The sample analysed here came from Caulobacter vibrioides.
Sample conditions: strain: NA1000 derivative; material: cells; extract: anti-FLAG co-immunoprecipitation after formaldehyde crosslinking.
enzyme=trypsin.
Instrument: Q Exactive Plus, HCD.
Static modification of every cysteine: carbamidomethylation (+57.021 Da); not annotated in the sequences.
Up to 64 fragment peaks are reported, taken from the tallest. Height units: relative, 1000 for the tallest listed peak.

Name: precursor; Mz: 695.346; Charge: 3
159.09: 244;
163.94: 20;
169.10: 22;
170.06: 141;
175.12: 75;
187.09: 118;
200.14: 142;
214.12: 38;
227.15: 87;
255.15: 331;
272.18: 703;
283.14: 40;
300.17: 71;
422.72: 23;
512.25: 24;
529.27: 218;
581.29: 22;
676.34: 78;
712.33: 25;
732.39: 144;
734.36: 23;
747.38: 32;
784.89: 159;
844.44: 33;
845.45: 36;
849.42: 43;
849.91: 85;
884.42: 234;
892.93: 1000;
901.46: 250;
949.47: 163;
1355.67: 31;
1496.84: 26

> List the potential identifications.
- WISEGRPIEDGPAFPQER: 0.99

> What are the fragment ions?
imm(W): 159.09
int(PA): 169.10
y(1): 175.12
a(2): 272.18
b(2): 300.17
y(7)^2: 422.72
y(4)-NH3: 512.25
y(4): 529.27
y(5): 676.34
b(6)-NH3: 712.33
y(6): 747.38
y(14)^2: 784.89
y(7): 844.44
y(15)^2: 849.42
y(15)^2+i: 849.91
y(8)-NH3: 884.42
y(16)^2: 892.93
y(8): 901.46
y(17)^2: 949.47
y(12): 1355.67